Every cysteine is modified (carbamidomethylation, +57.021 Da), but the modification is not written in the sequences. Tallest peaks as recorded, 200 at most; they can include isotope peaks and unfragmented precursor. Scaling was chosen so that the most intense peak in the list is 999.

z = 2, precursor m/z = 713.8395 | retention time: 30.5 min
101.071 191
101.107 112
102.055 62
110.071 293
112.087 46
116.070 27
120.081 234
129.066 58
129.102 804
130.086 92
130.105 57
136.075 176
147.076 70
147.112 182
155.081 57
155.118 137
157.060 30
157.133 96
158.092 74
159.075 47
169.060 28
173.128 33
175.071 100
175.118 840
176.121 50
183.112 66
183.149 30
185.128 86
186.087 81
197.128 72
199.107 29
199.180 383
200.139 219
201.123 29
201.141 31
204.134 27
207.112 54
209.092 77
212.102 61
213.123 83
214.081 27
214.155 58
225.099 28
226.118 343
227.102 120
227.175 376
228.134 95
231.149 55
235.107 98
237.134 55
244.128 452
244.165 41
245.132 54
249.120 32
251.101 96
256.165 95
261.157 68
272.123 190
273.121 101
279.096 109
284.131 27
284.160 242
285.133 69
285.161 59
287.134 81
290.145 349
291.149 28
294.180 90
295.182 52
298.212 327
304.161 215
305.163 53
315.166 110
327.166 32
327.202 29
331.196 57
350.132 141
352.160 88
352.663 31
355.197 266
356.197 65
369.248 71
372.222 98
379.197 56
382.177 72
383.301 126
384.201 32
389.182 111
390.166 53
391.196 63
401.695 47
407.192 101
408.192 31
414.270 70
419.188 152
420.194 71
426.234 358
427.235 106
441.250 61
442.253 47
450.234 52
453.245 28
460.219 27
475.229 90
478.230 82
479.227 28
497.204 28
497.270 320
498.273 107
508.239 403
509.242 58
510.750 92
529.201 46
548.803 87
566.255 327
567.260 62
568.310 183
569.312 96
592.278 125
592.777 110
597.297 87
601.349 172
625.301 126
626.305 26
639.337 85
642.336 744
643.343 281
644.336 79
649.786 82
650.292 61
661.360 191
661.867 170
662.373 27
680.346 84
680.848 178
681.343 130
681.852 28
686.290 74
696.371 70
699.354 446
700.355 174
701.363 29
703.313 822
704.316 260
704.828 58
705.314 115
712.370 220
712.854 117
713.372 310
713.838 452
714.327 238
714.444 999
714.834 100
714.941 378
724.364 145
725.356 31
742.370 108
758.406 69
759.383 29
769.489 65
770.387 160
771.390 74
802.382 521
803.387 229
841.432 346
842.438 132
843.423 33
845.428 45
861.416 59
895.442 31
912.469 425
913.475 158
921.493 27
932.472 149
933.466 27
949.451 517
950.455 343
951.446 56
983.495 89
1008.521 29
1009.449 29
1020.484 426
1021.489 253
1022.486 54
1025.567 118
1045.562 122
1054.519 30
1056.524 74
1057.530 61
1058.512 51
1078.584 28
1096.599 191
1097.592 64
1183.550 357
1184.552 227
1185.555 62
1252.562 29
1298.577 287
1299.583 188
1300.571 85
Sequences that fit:
1. KDYAFVHFEDR, 0.99
Modifications: none
Molecular formula: C66H91N17O19
Calculated monoisotopic mass: 1425.6677 Da
Mass error: -2.3 ppm
Residues the ladder does not order: none
Fragment annotation: 101.107 a1, 102.055 immonium E, 110.071 immonium H, 112.087 immonium R-17, 120.081 immonium F, 136.075 immonium Y, 158.092 y1-17, 175.118 y1, 176.121 y1+i, 207.112 int. YA-28, 226.118 b2-18, 227.102 b2-17, 235.107 int. YA, 237.134 int. VH, 244.128 b2, 245.132 b2+i, 251.101 int. DY-28, 273.121 y2-17, 279.096 int. DY, 285.133 int. HF, 290.145 y2, 291.149 y2+i, 350.132 int. DYA, 352.160 y5^2, 352.663 y5^2+i, 379.197 a3, 382.177 int. YAF, 384.201 int. FVH, 389.182 b3-18, 390.166 b3-17, 401.695 y6^2, 407.192 b3, 408.192 b3+i, 419.188 y3, 420.194 y3+i, 450.234 a4, 460.219 b4-18, 475.229 y7^2, 478.230 b4, 497.204 int. DYAF, 510.750 y8^2, 529.201 int. HFED, 566.255 y4, 567.260 y4+i, 592.278 y9^2, 592.777 y9^2+i, 597.297 a5, 625.301 b5, 626.305 b5+i, 649.786 y10^2, 650.292 y10^2+i, 686.290 y5-17, 696.371 a6, 703.313 y5, 704.316 y5+i, 704.828 prec-18^2, 705.314 y5+2i, 713.838 prec^2, 724.364 b6, 802.382 y6, 803.387 y6+i, 861.416 b7, 949.451 y7, 950.455 y7+i, 1020.484 y8, 1021.489 y8+i, 1022.486 y8+2i, 1183.550 y9, 1184.552 y9+i, 1185.555 y9+2i, 1252.562 b10, 1298.577 y10, 1299.583 y10+i

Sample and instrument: The material is from Homo sapiens. Chromosome-centric human proteome profiling (chromosomes 1, 8 and 20) of two hepatocellular carcinoma cell lines, MHCC97H and HCCLM3. Each cell line lysate was digested, fractionated into 24 reversed-phase fractions and analysed in two technical replicates. Fragment ions were generated by HCD.